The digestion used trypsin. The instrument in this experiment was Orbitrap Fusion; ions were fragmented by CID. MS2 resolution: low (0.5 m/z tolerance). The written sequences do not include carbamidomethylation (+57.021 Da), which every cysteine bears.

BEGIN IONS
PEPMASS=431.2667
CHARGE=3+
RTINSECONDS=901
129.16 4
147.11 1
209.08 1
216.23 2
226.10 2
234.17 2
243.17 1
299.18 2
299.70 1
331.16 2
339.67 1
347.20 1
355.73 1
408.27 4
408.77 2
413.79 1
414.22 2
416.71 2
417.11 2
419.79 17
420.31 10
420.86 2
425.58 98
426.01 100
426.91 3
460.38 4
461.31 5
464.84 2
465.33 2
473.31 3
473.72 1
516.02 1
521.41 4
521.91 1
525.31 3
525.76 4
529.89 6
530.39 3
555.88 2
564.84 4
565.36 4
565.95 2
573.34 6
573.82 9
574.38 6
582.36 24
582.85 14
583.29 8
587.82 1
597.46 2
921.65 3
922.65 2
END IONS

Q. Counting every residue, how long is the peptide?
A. 11 residues long.

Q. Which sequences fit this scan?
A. KNKPNLHILSK [0.99]

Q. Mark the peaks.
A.
| m/z | ion |
|---|---|
| 234.17 | y2+ |
| 460.38 | y4+ |
| 921.65 | y8+ |
| 461.31 | y8++ |
| 525.31 | y9++ |
| 582.85 | y10++ |
| 416.71 | b7++ |
| 473.31 | b8++ |
| 529.89 | b9++ |
| 129.16 | y1-H2O+ |
| 226.10 | b2-NH3+ |
| 425.58 | parent-H2O+++ |
| 922.65 | y8+ iso1 |

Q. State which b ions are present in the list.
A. b7, b8 and b9.

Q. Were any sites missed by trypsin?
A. No cut occurred after K1, so the count is 1.